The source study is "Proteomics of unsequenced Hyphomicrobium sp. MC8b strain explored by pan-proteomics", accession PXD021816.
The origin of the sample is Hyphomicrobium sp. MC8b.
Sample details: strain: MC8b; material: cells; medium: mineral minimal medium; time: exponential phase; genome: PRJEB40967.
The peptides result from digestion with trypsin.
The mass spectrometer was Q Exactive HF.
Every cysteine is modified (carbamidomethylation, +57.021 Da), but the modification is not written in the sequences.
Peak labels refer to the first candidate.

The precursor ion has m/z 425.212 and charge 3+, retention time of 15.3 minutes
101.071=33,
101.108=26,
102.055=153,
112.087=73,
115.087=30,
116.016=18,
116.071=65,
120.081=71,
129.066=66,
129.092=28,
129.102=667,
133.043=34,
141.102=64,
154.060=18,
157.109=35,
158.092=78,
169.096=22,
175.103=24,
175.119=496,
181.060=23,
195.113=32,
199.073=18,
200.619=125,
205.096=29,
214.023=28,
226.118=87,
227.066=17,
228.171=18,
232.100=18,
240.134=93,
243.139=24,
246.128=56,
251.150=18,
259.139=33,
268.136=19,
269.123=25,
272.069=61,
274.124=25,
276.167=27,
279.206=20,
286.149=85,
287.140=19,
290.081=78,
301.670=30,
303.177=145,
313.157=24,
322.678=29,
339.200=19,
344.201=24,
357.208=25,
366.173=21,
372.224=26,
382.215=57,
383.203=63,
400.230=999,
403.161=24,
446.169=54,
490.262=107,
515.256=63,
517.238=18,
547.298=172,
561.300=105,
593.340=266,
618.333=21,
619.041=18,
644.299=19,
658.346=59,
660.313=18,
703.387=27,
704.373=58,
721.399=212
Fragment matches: 175.119 -> y1; 303.177 -> y2; 400.230 -> y3; 200.619 -> y3^2; 515.256 -> y4; 644.299 -> y5; 228.171 -> b2; 357.208 -> b3; 517.238 -> b4; 157.109 -> y1-18; 158.092 -> y1-17; 286.149 -> y2-17; 383.203 -> y3-17; 339.200 -> b3-18; 403.161 -> int ECL; 101.071 -> imm. Q; 101.108 -> imm. K; 102.055 -> imm. E; 112.087 -> imm. R-17; 133.043 -> imm. C(cam)
Top hit: VKECLEDPQR
Confidence: very strong, 98%
Chemical formula: C52H88N16O19S | Calculated mass: 1272.6132 Da | Cleavages seen: 8 of 9 | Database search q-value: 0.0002